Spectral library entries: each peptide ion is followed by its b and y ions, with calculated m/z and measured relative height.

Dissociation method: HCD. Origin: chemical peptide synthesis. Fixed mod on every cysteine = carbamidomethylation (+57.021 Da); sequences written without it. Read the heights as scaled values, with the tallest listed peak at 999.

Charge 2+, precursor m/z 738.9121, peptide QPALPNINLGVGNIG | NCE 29
189.123 | 500 [y2]
226.119 | 120 [b2]
297.156 | 160 [b3]
303.166 | 90 [y3]
360.188 | 120 [y4]
410.240 | 240 [b4]
516.278 | 120 [y6]
621.336 | 160 [b6]
734.420 | 330 [b7]
848.462 | 509 [b8]
961.547 | 250 [b9]
1018.568 | 999 [b10]
1117.636 | 320 [b11]
1174.658 | 200 [b12]
1288.701 | 350 [b13]

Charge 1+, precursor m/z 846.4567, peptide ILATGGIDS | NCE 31
221.077 | 290 [y2]
227.175 | 959 [b2]
298.213 | 639 [b3]
399.260 | 190 [b4]
513.303 | 999 [b6]
549.251 | 480 [y6]
620.289 | 250 [y7]
741.414 | 180 [b8]

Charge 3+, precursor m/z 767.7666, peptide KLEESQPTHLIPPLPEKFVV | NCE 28
118.086 | 20 [y1]
217.155 | 40 [y2]
242.186 | 20 [b2]
364.223 | 20 [y3]
371.229 | 10 [b3]
464.779 | 10 [y8 2+]
492.318 | 20 [y4]
500.271 | 10 [b4]
513.305 | 999 [y9 2+]
525.764 | 519 [b9 2+]
569.847 | 10 [y10 2+]
582.306 | 929 [b10 2+]
638.848 | 869 [b11 2+]
687.375 | 70 [b12 2+]
715.362 | 50 [b6]
718.413 | 90 [y6]
735.901 | 30 [b13 2+]
792.443 | 190 [b14 2+]
793.969 | 10 [y14 2+]
831.497 | 10 [y7]
905.491 | 70 [b16 2+]
913.463 | 50 [b8]
928.550 | 60 [y8]
969.538 | 40 [b17 2+]
1025.603 | 669 [y9]
1030.557 | 30 [y18 2+]
1043.073 | 10 [b18 2+]
1050.521 | 40 [b9]
1087.099 | 20 [y19 2+]
1138.687 | 40 [y10]
1163.605 | 40 [b10]
1276.690 | 250 [b11]

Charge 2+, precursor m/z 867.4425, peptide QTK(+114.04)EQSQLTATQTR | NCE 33
175.119 | 150 [y1]
276.167 | 210 [y2]
404.225 | 260 [y3]
472.251 | 190 [b3]
505.273 | 440 [y4]
576.310 | 500 [y5]
677.358 | 839 [y6]
752.889 | 130 [y12 2+]
790.442 | 569 [y7]
918.500 | 490 [y8]
1005.532 | 999 [y9]
1133.591 | 969 [y10]
1262.634 | 919 [y11]
1504.771 | 170 [y12]

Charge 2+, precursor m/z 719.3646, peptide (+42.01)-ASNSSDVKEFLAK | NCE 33
147.113 | 839 [y1]
201.087 | 310 [b2]
218.150 | 999 [y2]
315.130 | 260 [b3]
331.234 | 290 [y3]
402.162 | 370 [b4]
417.758 | 20 [y7 2+]
478.302 | 340 [y4]
489.194 | 30 [b5]
518.787 | 70 [y9 2+]
562.303 | 100 [y10 2+]
604.221 | 110 [b6]
607.345 | 280 [y5]
619.325 | 50 [y11 2+]
646.312 | 80 [b12 2+]
662.841 | 70 [y12 2+]
703.289 | 50 [b7]
735.440 | 260 [y6]
834.508 | 140 [y7]
949.535 | 120 [y8]
960.427 | 130 [b9]
1036.567 | 130 [y9]
1107.495 | 40 [b10]
1123.599 | 100 [y10]
1237.642 | 20 [y11]

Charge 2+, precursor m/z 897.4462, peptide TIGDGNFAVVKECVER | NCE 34
175.119 | 350 [y1]
215.139 | 150 [b2]
272.160 | 60 [b3]
304.162 | 70 [y2]
387.187 | 20 [b4]
403.230 | 60 [y3]
545.290 | 30 [y9 2+]
563.261 | 350 [y4]
618.824 | 50 [y10 2+]
675.845 | 30 [y11 2+]
692.303 | 360 [y5]
704.356 | 150 [y12 2+]
705.320 | 30 [b7]
776.357 | 20 [b8]
790.380 | 150 [y14 2+]
820.398 | 629 [y6]
846.922 | 20 [y15 2+]
919.467 | 999 [y7]
1018.535 | 679 [y8]
1089.572 | 879 [y9]
1236.641 | 370 [y10]
1350.683 | 70 [y11]
1407.705 | 220 [y12]
1522.732 | 70 [y13]
1579.753 | 390 [y14]

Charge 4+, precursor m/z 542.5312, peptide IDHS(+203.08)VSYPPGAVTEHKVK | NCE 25
147.113 | 60 [y1]
246.181 | 20 [y2]
366.177 | 110 [b3]
371.216 | 30 [y6 2+]
374.276 | 10 [y3]
388.224 | 220 [y11 3+]
420.751 | 40 [y7 2+]
456.269 | 20 [y8 2+]
484.780 | 20 [y9 2+]
511.335 | 40 [y4]
533.306 | 320 [y10 2+]
581.833 | 999 [y11 2+]
640.378 | 30 [y5]
663.364 | 100 [y12 2+]
706.880 | 120 [y13 2+]
741.425 | 160 [y6]
756.414 | 90 [y14 2+]
840.494 | 70 [y7]
842.389 | 10 [b6]
968.552 | 80 [y9]
1005.452 | 10 [b7]
1065.605 | 250 [y10]
1162.658 | 20 [y11]

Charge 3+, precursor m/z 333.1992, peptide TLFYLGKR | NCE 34
175.119 | 350 [y1]
215.139 | 70 [b2]
237.163 | 30 [y4 2+]
303.214 | 40 [y2]
318.695 | 70 [y5 2+]
360.235 | 569 [y3]
362.207 | 10 [b3]
392.229 | 40 [y6 2+]
473.319 | 999 [y4]
636.383 | 749 [y5]
783.451 | 150 [y6]

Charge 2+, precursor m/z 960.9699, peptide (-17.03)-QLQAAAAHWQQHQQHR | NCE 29
175.119 | 20 [y1]
312.178 | 10 [y2]
353.182 | 20 [b3]
424.219 | 30 [b4]
440.236 | 10 [y3]
495.256 | 30 [b5]
566.293 | 20 [b6]
568.295 | 20 [y4]
642.808 | 20 [y9 2+]
678.327 | 20 [y10 2+]
705.354 | 20 [y5]
713.845 | 20 [y11 2+]
749.364 | 10 [y12 2+]
774.389 | 20 [b8]
833.413 | 20 [y6]
961.471 | 999 [y7]
1088.527 | 10 [b10]
1147.550 | 40 [y8]
1284.609 | 20 [y9]
1355.646 | 20 [y10]